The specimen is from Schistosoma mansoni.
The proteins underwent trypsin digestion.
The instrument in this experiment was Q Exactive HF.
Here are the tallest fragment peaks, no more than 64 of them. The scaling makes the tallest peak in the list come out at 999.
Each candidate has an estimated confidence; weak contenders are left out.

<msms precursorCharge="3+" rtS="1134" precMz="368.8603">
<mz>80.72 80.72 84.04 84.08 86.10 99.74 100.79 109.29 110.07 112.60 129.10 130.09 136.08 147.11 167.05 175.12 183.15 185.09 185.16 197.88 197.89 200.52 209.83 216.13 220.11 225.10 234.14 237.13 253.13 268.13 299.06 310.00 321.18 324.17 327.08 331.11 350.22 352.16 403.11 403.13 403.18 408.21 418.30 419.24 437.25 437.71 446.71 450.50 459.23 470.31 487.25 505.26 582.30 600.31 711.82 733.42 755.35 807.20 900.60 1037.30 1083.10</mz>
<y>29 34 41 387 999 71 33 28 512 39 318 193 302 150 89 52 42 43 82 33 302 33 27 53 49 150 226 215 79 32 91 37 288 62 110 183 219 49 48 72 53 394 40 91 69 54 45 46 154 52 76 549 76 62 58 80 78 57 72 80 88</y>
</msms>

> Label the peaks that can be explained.
* 147.11 = y1
* 234.14 = y2
* 321.18 = y3
* 408.21 = y4
* 505.26 = y5
* 253.13 = y5 2+
* 755.35 = y7
* 446.71 = y8 2+
* 350.22 = b3
* 437.25 = b4
* 600.31 = b5
* 129.10 = y1-H2O
* 130.09 = y1-NH3
* 216.13 = y2-H2O
* 487.25 = y5-H2O
* 437.71 = y8-H2O 2+
* 419.24 = b4-H2O
* 582.30 = b5-H2O
* 185.16 = a2
* 185.09 = int(PS)
* 225.10 = int(HS)
* 237.13 = int(VH)
* 324.17 = int(VHS)
* 84.08 = immonium K-NH3
* 86.10 = immonium L/I
* 110.07 = immonium H
* 136.08 = immonium Y

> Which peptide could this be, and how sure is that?
IVHSYPSSSK
Chance of being right: 99%

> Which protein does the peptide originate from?
Putative chaperone binding protein (A0A3Q0KC80), residues 111 to 120.

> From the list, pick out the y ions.
y1, y2, y3, y4, y5, y7 and y8.

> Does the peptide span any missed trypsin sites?
No.

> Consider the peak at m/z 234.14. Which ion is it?
m/z 234.14 is y2: the last 2 residues (SK), charge 1+.